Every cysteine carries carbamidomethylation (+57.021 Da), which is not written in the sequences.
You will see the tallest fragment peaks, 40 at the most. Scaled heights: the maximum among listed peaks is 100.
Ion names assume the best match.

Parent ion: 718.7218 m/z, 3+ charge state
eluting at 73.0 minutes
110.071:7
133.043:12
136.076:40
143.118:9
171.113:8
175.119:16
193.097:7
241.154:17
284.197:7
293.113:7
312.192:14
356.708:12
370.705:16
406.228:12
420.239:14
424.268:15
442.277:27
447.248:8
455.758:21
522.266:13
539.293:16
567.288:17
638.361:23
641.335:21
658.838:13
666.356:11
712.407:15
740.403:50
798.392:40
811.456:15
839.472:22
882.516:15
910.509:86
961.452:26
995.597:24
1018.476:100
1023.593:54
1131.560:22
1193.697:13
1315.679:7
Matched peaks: 133.043: C(cam) immonium; 136.076: Y immonium; 143.118: int. VA-28; 171.113: int. VA; 175.119: y1; 284.197: int. VAL; 370.705: b6^2; 420.239: b7^2; 424.268: y4-18; 442.277: y4; 447.248: b8-17^2; 455.758: b8^2; 522.266: y5-17; 539.293: y5; 638.361: y6; 641.335: b5; 712.407: a6; 740.403: b6; 798.392: y7; 839.472: b7; 882.516: a8; 910.509: b8; 961.452: y8; 995.597: a9; 1018.476: y9; 1023.593: b9; 1131.560: y10; 1193.697: b11; 1315.679: y12
Candidate sequences: {"LRQENVVALLGYCVD(-18.01)GPLR": "85%", "something else": "15%"}
Modified residues: dehydration on D15
Elemental formula: C95H156N28O27S
Theoretical neutral mass: 2153.1415 Da
Mass error: +0.9 ppm
Intensity explained: 85%
Bond coverage: 12 of 18
Neutral mass: 2153.144 Da
Residues whose order the peaks leave open: L1-N5, G16-L18

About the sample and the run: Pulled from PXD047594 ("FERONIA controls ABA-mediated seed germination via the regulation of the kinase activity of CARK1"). Taxon: Arabidopsis thaliana. Recorded for this sample: material: immunoprecipitated protein; extract: immunoprecipitation, tryptic digest. Proteolysis: trypsin. Which instrument and fragmentation? Q Exactive HF and HCD.